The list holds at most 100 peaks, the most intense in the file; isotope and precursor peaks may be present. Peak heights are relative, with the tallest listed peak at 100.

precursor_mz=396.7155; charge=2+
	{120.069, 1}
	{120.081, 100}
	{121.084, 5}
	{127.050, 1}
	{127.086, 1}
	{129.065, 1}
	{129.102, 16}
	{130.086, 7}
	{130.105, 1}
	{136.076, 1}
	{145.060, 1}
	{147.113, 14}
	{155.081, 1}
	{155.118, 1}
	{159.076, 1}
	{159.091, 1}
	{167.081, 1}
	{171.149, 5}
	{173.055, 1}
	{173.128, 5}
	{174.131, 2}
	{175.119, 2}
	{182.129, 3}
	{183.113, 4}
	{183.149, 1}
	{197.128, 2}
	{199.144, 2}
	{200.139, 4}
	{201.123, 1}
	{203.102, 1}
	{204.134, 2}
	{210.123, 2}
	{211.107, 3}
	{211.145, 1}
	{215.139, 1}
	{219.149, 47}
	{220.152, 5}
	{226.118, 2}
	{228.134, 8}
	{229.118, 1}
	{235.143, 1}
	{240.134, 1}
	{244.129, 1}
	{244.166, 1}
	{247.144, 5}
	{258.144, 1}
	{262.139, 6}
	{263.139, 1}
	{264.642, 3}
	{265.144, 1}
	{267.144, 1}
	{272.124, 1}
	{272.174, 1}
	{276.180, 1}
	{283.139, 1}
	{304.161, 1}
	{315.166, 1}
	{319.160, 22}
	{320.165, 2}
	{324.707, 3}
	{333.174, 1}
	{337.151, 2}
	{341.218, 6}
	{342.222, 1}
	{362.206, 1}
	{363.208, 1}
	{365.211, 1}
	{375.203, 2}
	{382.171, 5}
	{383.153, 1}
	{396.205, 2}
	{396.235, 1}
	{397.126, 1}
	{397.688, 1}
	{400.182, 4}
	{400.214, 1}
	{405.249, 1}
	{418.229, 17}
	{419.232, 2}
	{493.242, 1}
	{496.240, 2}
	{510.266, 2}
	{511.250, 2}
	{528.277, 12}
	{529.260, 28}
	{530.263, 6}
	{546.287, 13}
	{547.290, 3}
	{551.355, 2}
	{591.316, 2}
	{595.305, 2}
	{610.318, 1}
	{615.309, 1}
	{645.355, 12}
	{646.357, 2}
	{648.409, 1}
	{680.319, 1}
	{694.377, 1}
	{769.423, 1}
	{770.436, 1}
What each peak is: 147.11 -> y1+ +K, 262.14 -> y2+ +D, 319.16 -> y3+ +G, 418.23 -> y4+ +V, 546.29 -> y5+ +Q, 645.36 -> y6+ +V, 247.14 -> b2+ +FV, 375.20 -> b3+ +Q, 129.10 -> y1-H2O+, 130.09 -> y1-NH3+, 244.13 -> y2-H2O+, 400.21 -> y4-H2O+, 528.28 -> y5-H2O+, 529.26 -> y5-NH3+, 264.64 -> y5-H2O++, 219.15 -> a2+, 145.06 -> int. GD-CO, 173.06 -> int. GD, 200.14 -> int. VQ-CO, 228.13 -> int. VQ, 272.12 -> int. VGD, 400.18 -> int. QVGD, 120.08 -> immonium F, 121.08 -> immonium F isotope, 130.11 -> y1-H2O+ isotope, 220.15 -> a2+ isotope, 265.14 -> y5-H2O++ isotope, 320.17 -> y3+ isotope, 419.23 -> y4+ isotope, 530.26 -> y5-NH3+ isotope, 547.29 -> y5+ isotope, 646.36 -> y6+ isotope
Possible peptides:
1. FVQVGDK, secure, 99%
Formula: C36H57N9O11
Error: -1.6 ppm
Bonds covered: 6 of 6
Neutral mass: 791.416 Da
Stretches of unproven order: none

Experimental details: Sample: Marchantia polymorpha. Enzyme: trypsin. Acquired on Orbitrap Exploris 480 with HCD.